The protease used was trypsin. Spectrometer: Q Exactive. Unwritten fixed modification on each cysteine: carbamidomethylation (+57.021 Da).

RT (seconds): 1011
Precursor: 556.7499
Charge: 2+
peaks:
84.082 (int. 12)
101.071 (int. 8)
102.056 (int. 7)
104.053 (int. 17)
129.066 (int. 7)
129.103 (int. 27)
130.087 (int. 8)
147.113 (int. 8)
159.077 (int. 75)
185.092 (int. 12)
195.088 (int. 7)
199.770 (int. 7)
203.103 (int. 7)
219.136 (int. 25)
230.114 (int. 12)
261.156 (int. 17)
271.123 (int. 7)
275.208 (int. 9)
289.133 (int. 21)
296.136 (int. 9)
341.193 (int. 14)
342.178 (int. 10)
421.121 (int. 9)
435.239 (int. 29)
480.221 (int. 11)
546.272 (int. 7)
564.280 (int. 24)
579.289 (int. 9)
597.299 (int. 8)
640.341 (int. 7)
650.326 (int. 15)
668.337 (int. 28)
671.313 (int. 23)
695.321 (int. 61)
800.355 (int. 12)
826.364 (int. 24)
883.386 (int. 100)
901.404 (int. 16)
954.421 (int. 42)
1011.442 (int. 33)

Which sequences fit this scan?
1) TGAGMMECKK, confident, 99%

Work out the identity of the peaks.
883.386 → y7
159.077 → b2
695.321 → y5
954.421 → y8
1011.442 → y9
435.239 → y3
129.103 → y1-H2O
826.364 → y6
564.280 → y4
289.133 → int CK
104.053 → Imm-M
230.114 → b3
84.082 → Imm-K-NH3
275.208 → y2
421.121 → int MEC
147.113 → y1
101.071 → int GA-CO
130.087 → y1-NH3
102.056 → Imm-E
129.066 → int GA
546.272 → y4-H2O
Further peaks fit a co-eluting peptide: TGHTTVAVTEDGSAHGK/3 at m/z 556.61, with b3 296.136, y3 341.193, b6 597.299, b7 668.337, y7 671.313, y8 800.355, y9 901.404